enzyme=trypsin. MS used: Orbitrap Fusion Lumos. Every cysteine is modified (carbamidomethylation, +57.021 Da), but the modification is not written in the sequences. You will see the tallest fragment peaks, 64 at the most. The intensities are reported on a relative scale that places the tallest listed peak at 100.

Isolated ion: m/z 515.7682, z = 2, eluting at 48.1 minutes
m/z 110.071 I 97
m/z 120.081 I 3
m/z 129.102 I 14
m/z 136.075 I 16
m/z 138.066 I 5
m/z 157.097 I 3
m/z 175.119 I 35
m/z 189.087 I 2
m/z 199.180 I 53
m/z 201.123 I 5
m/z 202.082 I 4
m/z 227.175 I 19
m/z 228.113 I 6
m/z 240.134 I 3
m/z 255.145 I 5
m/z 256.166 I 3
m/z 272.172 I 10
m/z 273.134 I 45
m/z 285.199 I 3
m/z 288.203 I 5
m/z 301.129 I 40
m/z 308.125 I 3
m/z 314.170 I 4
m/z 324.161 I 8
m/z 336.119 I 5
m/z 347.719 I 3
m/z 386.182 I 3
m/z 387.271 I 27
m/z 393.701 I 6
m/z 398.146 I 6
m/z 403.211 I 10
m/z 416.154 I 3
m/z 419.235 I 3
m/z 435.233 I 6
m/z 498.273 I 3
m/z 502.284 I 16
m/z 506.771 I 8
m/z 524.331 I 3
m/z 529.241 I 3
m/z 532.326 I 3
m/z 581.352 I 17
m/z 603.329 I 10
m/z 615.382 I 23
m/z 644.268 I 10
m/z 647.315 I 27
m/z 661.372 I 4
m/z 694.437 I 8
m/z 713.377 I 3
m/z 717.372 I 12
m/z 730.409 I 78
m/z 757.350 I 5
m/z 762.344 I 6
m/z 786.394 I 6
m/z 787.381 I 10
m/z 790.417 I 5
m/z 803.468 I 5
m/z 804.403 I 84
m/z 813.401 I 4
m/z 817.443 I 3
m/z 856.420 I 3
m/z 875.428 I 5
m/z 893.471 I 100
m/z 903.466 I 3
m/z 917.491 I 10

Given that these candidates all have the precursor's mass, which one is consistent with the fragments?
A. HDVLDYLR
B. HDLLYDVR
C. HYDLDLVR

C
Ion matches (b and y): 4 for A, 5 for B and 11 for C.

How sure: very high, 99%
Peak assignments:
- y1+, 175.119
- y3+, 387.271
- y5+, 615.382
- y6+, 730.409
- y7+, 893.471
- b2+, 301.129
- b3+, 416.154
- b4+, 529.241
- b5+, 644.268
- b6+, 757.350
- b7+, 856.420
- y6-NH3+, 713.377
- b3-H2O+, 398.146
- a2+, 273.134
- Imm-H, 110.071
- Imm-Y, 136.075
Apparently also in the isolation window: LLSNTVMPR, 2+, precursor 515.79. Ions: b2+ 227.175, y2+ 272.172, y3+ 403.211, y4+ 502.284, y5+ 603.329, y6+ 717.372, y7+ 804.403, y8+ 917.491